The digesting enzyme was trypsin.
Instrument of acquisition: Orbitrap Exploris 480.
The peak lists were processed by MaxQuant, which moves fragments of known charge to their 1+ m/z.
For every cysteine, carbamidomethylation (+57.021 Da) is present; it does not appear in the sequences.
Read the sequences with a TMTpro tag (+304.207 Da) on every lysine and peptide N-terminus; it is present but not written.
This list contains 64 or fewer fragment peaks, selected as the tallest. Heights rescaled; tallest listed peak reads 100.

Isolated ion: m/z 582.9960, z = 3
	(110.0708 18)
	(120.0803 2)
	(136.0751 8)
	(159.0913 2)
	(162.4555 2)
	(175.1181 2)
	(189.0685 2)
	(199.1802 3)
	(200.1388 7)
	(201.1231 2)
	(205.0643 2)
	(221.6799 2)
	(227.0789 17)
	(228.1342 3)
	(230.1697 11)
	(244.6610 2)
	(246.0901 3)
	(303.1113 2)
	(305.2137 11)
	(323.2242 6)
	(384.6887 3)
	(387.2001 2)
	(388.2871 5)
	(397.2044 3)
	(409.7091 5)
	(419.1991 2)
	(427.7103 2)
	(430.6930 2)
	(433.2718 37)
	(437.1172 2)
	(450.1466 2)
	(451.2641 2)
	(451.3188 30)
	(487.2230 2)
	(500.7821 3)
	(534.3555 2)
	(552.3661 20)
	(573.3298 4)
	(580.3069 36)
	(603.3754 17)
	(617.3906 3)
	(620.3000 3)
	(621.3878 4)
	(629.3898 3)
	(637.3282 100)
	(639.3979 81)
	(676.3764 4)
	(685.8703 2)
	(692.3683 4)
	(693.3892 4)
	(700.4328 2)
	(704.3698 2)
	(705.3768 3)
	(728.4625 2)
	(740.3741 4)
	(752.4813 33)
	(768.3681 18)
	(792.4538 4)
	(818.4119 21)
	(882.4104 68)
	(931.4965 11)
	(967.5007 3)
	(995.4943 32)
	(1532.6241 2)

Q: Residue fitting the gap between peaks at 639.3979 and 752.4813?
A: For a gap of 113.0834, the match is leucine or isoleucine (L/I), with residue mass 113.0841.

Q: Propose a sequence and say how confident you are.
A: QM[+15.9949]GMNIISTK
ID confidence: 99%

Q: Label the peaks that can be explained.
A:
189.0685: GM internal
200.1388: NI-CO internal
201.1231: IS internal
205.0643: M[+15.9949]G internal
228.1342: NI internal
246.0901: MN internal
303.1113: GMN internal
305.2137: tag ion
433.2718: b(1)
450.1466: M[+15.9949]GMN internal
451.3188: y(1)
534.3555: y(2)-H2O
552.3661: y(2)
573.3298: b(3)-CH4SO
580.3069: b(2)
620.3000: b(3)-NH3
621.3878: y(3)-H2O
637.3282: b(3)
639.3979: y(3)
704.3698: b(4)-CH4SO
740.3741: a(4)
752.4813: y(4)
768.3681: b(4)
818.4119: b(5)-CH4SO
882.4104: b(5)
931.4965: b(6)-CH4SO
967.5007: a(6)
995.4943: b(6)

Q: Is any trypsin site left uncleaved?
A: No missed cleavages.